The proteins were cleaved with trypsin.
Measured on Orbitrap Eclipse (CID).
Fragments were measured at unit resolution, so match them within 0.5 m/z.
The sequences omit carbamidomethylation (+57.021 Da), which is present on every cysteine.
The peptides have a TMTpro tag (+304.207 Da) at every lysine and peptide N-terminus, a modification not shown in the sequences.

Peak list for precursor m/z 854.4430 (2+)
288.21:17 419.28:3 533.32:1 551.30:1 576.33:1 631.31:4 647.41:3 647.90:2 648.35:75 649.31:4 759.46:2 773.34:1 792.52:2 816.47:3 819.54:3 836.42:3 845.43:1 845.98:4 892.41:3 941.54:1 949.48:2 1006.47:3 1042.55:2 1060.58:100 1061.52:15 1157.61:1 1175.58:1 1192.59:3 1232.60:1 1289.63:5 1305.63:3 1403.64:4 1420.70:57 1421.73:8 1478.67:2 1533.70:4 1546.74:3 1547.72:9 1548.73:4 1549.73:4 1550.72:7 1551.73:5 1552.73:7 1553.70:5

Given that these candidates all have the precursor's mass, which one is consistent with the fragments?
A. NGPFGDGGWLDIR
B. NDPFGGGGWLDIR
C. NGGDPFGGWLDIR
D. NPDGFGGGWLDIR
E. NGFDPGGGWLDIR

C
How many b and y ions does each candidate match? 13 for A, 13 for B, 17 for C, 13 for D and 13 for E.

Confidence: almost certain, 99%
Peaks accounted for: 288.21 y2, 816.47 y7, 1060.58 y9, 1289.63 y12, 419.28 b1, 533.32 b3, 648.35 b4, 892.41 b6, 949.48 b7, 1006.47 b8, 1192.59 b9, 1305.63 b10, 1420.70 b11, 1533.70 b12, 1042.55 y9-H2O, 1157.61 y10-H2O, 631.31 b4-NH3, 1403.64 b11-NH3, 649.31 b4 isotope, 1061.52 y9 isotope, 1421.73 b11 isotope